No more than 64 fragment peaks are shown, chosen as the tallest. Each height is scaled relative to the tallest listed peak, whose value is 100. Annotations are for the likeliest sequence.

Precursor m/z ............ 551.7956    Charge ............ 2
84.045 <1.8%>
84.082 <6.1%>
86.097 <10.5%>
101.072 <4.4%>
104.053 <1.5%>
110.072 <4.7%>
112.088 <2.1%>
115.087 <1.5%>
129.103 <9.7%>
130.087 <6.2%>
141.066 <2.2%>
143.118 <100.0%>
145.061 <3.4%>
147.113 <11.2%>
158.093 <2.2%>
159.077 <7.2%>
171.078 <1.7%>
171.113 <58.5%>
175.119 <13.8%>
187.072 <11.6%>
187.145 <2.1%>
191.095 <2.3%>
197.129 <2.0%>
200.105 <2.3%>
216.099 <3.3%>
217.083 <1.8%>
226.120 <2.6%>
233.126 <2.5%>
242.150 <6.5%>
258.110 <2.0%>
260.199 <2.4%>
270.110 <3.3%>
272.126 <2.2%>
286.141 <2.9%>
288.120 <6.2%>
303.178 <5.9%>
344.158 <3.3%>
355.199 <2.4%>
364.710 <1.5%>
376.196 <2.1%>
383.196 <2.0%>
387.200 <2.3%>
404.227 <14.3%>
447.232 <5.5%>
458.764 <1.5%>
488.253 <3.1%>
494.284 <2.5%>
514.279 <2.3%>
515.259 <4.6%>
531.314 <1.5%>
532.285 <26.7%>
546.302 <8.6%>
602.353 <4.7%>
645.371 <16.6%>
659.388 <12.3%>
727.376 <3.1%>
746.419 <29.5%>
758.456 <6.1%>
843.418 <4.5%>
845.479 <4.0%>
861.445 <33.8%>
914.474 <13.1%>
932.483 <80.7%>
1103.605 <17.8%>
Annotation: y(1) at 175.12, y(3) at 303.18, y(4) at 404.23, y(5) at 532.29, y(6) at 645.37, y(7) at 746.42, y(8) at 861.45, y(9) at 932.48, b(2) at 171.11, b(3) at 242.15, y(1)-17 at 158.09, y(4)-17 at 387.20, y(5)-18 at 514.28, y(5)-17 at 515.26, y(7)-18^2 at 364.71, y(9)-18 at 914.47, a(2) at 143.12, internal-TG-18 at 141.07, internal-TG at 159.08, internal-AD at 187.07, internal-DT at 217.08, internal-ADT-18 at 270.11, internal-VAD at 286.14, internal-ADT at 288.12, Imm-Q-17 at 84.05, Imm-L/I at 86.10, Imm-Q at 101.07, Imm-R-17 at 112.09
Suggested sequence: AVADTLQTGAR
Estimated confidence: confident
Chemical formula: C45H79N15O17
Matched intensity: 75%
Bond coverage: 8 of 10
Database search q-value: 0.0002
Measured neutral mass: 1101.577 Da

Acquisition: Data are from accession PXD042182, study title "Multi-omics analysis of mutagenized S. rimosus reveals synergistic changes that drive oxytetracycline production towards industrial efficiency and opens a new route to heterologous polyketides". The sample derives from Streptomyces rimosus subsp. rimosus. Sample conditions: material: cells. Proteins were digested with trypsin. For these measurements the instrument was Q Exactive HF. Peaks come from MaxQuant's processed lists, in which most multiply charged fragments are given as 1+.